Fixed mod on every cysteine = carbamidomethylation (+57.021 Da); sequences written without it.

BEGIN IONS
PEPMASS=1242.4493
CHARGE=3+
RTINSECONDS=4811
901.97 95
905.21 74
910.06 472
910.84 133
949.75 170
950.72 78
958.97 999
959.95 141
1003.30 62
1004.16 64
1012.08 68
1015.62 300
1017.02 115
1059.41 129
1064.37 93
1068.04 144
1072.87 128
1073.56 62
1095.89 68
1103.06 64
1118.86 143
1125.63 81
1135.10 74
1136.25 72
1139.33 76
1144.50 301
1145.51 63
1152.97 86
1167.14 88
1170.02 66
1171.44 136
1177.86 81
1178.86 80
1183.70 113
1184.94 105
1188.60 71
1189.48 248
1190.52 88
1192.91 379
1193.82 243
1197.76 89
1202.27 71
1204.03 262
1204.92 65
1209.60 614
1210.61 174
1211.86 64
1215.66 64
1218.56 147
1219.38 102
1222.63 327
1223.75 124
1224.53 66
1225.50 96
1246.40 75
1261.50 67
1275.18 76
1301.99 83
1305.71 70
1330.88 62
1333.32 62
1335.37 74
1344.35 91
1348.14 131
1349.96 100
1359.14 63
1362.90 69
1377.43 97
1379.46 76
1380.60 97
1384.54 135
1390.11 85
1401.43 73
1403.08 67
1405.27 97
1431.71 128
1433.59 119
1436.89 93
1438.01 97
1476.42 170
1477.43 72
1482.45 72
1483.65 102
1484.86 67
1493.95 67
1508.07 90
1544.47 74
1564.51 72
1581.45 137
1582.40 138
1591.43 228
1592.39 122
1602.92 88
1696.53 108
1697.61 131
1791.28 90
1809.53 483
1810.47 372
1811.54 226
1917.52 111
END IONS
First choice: FSEMMDHMGGDEDVDLPEVDGADDDS(ph)QDSDDEK (uncertain, 45%) / FSEMMDHMGGDEDVDLPEVDGADDDSQDS(ph)DDEK (uncertain, 45%)
Species: Mus musculus | Neutral mass: 3724.326 Da
What each peak is under the best match: y16^2 or y17-H3PO4^2 (910.06), y17^2 (958.97), y8 (1003.30), y18^2 (1015.62), b19^2 (1068.04), y19^2 (1072.87), b20^2 (1125.63), b22^2 (1189.48), prec-H3PO4^3 (1209.60), y23^2 (1301.99), y11 (1348.14), y25^2 (1359.14), y12-H2O (1401.43), y13 (1476.42), y13 iso1 (1477.43), b13 (1482.45), b14 (1581.45), b14 iso1 (1582.40), y14 (1591.43), y14 iso1 (1592.39), b15 (1696.53), b16 (1809.53), b16 iso1 (1810.47)

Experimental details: Sample source (organism): Mus musculus. Protease: trypsin. Which instrument and fragmentation? LTQ Orbitrap Elite and CID. MS2 resolution: low (0.5 m/z tolerance).